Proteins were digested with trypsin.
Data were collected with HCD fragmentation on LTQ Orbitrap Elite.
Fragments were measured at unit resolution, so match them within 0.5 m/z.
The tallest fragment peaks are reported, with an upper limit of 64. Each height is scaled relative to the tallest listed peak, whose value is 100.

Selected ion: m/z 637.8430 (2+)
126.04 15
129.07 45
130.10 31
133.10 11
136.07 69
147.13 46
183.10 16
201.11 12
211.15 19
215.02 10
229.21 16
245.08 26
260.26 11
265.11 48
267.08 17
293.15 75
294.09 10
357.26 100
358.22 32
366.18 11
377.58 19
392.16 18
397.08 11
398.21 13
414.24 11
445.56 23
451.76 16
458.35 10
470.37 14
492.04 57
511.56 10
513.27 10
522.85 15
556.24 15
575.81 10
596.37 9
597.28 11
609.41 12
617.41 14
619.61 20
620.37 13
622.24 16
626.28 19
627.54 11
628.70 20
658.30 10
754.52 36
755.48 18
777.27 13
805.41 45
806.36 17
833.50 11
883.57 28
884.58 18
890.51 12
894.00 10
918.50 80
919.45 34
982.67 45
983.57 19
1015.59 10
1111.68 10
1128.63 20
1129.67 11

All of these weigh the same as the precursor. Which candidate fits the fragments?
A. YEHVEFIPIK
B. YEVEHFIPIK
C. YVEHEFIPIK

Chosen: B (YEVEHFIPIK).

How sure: 0.99
Fragment assignments: {"y1": 147.13, "y2": 260.26, "y3": 357.26, "y4": 470.37, "y5": 617.41, "y6": 754.52, "y7": 883.57, "y8": 982.67, "y8++": 492.04, "y9": 1111.68, "b2": 293.15, "b3": 392.16, "b5": 658.30, "b6": 805.41, "b7": 918.50, "b8": 1015.59, "b9": 1128.63, "y1-H2O": 129.07, "a2": 265.11, "a7": 890.51, "y3 iso1": 358.22, "y6 iso1": 755.48, "b6 iso1": 806.36, "y7 iso1": 884.58, "b7 iso1": 919.45, "y8 iso1": 983.57, "b9 iso1": 1129.67}